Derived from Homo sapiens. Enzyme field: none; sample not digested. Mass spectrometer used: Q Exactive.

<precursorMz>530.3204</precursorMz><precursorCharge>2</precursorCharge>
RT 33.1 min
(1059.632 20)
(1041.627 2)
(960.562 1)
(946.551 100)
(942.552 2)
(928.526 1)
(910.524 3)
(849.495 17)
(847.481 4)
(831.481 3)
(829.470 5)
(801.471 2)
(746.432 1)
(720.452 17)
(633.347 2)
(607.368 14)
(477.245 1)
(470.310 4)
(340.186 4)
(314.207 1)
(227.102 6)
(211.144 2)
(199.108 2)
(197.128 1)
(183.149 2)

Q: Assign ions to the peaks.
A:
ion	m/z
a2+	183.15
internal PV	197.13
internal PE-CO	199.11
b2+	211.14
internal PE	227.10
y3+	314.21
b3+	340.19
y4+	470.31
internal PELH	477.25
y5+	607.37
internal PELHR	633.35
y6+	720.45
b6+	746.43
y7-H2O+	831.48
y7+	849.50
b8+	942.55
y8+	946.55
p+	1059.63

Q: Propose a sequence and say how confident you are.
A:
1. IPELHRPVV: near certain